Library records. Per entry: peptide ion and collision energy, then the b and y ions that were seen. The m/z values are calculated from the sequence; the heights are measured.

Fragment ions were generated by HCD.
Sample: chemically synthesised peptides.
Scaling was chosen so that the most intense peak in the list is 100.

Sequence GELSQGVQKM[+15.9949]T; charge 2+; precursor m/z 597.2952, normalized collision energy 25
{120.066, 8%} "y1"; {187.071, 68%} "b2";
{267.101, 47%} "y2"; {300.155, 60%} "b3";
{387.187, 43%} "b4"; {395.196, 82%} "y3";
{404.205, 18%} "y7++"; {447.721, 20%} "y8++";
{464.248, 25%} "b9++"; {504.263, 67%} "y9++";
{515.246, 25%} "b5"; {523.254, 51%} "y4";
{537.766, 61%} "b10++"; {572.267, 9%} "b6";
{622.323, 18%} "y5"; {671.336, 34%} "b7";
{679.344, 100%} "y6"; {799.394, 33%} "b8";
{807.403, 29%} "y7"; {894.435, 85%} "y8";
{927.489, 33%} "b9"; {1007.519, 20%} "y9";
{1074.525, 5%} "b10"

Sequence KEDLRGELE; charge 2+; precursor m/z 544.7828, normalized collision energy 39
{148.060, 39%} "y1"; {258.145, 6%} "b2";
{261.145, 14%} "y2"; {350.193, 1%} "b6++";
{373.172, 5%} "b3"; {414.714, 15%} "b7++";
{447.209, 1%} "y4"; {471.256, 5%} "b8++";
{486.256, 2%} "b4"; {603.310, 10%} "y5";
{642.357, 2%} "b5"; {699.378, 5%} "b6";
{716.394, 100%} "y6"; {828.421, 17%} "b7";
{831.421, 70%} "y7"; {941.505, 3%} "b8";
{960.463, 82%} "y8"

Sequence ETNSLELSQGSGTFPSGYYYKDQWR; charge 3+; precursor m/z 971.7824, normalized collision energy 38
{175.119, 24%} "y1"; {231.098, 7%} "b2";
{361.198, 12%} "y2"; {432.173, 18%} "b4";
{489.257, 73%} "y3"; {545.257, 5%} "b5";
{604.284, 28%} "y4"; {683.315, 11%} "y10++";
{731.841, 24%} "y11++"; {805.375, 6%} "y12++";
{895.442, 27%} "y6"; {1058.505, 24%} "y7";
{1059.495, 11%} "b10"; {1278.590, 20%} "y9";
{1365.622, 22%} "y10"; {1462.675, 100%} "y11";
{1609.743, 17%} "y12"

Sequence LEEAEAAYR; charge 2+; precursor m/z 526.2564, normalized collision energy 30
{175.119, 38%} "y1"; {243.134, 78%} "b2";
{338.182, 13%} "y2"; {372.177, 12%} "b3";
{409.219, 25%} "y3"; {480.257, 40%} "y4";
{609.299, 31%} "y5"; {680.336, 51%} "y6";
{809.379, 100%} "y7"; {938.421, 27%} "y8"

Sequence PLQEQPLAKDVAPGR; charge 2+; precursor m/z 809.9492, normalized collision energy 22
{329.193, 43%} "y3"; {339.203, 8%} "b3";
{400.230, 25%} "y4"; {468.245, 32%} "b4";
{499.299, 63%} "y5"; {596.304, 61%} "b5";
{614.326, 13%} "y6"; {704.881, 40%} "y13++";
{742.421, 10%} "y7"; {761.423, 13%} "y14++";
{1023.595, 100%} "y10"; {1120.600, 51%} "b10";
{1151.653, 11%} "y11"; {1219.668, 12%} "b11";
{1290.705, 14%} "b12"

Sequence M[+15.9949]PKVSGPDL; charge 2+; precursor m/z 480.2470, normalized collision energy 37
{132.102, 87%} "y1"; {245.095, 14%} "b2";
{247.129, 12%} "y2"; {344.182, 26%} "y3";
{373.190, 26%} "b3"; {401.203, 10%} "y4";
{414.700, 6%} "b8++"; {472.259, 35%} "b4";
{488.235, 6%} "y5"; {559.291, 12%} "b5";
{616.312, 100%} "b6"; {715.398, 7%} "y7";
{812.451, 10%} "y8"; {828.392, 26%} "b8"

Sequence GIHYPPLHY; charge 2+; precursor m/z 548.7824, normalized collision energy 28
{171.113, 1%} "b2"; {182.081, 5%} "y1";
{308.172, 61%} "b3"; {319.140, 27%} "y2";
{333.174, 2%} "b6++"; {395.200, 1%} "y6++";
{432.224, 4%} "y3"; {458.245, 25%} "b8++";
{463.730, 55%} "y7++"; {471.235, 35%} "b4";
{520.272, 1%} "y8++"; {529.277, 8%} "y4";
{568.288, 3%} "b5"; {626.330, 100%} "y5";
{665.341, 1%} "b6"; {778.425, 28%} "b7";
{789.393, 33%} "y6"; {915.484, 2%} "b8";
{926.452, 5%} "y7"